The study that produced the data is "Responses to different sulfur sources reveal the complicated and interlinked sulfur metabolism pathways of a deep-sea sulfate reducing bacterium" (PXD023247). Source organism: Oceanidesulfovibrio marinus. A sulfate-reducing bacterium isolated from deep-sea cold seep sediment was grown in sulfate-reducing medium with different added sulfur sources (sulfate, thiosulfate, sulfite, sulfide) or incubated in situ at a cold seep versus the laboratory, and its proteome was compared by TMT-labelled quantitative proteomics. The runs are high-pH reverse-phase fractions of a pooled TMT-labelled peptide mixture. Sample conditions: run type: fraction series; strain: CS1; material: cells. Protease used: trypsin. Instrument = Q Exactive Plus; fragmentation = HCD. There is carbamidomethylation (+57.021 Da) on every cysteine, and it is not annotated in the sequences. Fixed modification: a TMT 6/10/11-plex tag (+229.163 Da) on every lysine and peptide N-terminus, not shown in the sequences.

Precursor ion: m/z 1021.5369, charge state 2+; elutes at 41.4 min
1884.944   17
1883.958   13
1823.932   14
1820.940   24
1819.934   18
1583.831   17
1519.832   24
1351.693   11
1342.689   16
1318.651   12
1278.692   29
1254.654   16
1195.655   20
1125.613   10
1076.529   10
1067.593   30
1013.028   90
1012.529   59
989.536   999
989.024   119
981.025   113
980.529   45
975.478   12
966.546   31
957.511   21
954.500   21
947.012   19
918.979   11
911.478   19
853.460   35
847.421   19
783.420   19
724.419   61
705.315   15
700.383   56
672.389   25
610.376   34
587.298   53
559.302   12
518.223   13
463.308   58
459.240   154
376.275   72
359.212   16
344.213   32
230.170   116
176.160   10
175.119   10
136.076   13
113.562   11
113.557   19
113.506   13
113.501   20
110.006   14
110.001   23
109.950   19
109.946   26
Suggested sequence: NDQLM(+15.99)QTLENFSK
Reliability: near certain, 99%
Molecular formula: C82[13C]8H146N20[15N]2O29S; Calculated monoisotopic mass: 2041.0556 Da; Precursor error: +1.8 ppm; Intensity explained: 76%; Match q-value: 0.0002; Measured neutral mass: 2041.059 Da; Order not fixed by the main ion series: none
Matched peaks: 230.170 cleaved tag; 344.213 b1; 376.275 y1; 459.240 b2; 463.308 y2; 559.302 a3; 587.298 b3; 610.376 y3; 672.389 a4; 700.383 b4; 724.419 y4; 783.420 y11-H2O(2+); 847.421 b5; 853.460 y5; 911.478 b6-CH4SO; 966.546 y6; 975.478 b6; 989.536 precursor-CH4SO(2+); 1012.529 precursor-H2O(2+); 1013.028 precursor-NH3(2+); 1067.593 y7; 1076.529 b7; 1125.613 b8-CH4SO; 1195.655 y8; 1254.654 b9-CH4SO; 1278.692 y9-CH4SO; 1318.651 b9; 1342.689 y9; 1519.832 y11-CH4SO; 1583.831 y11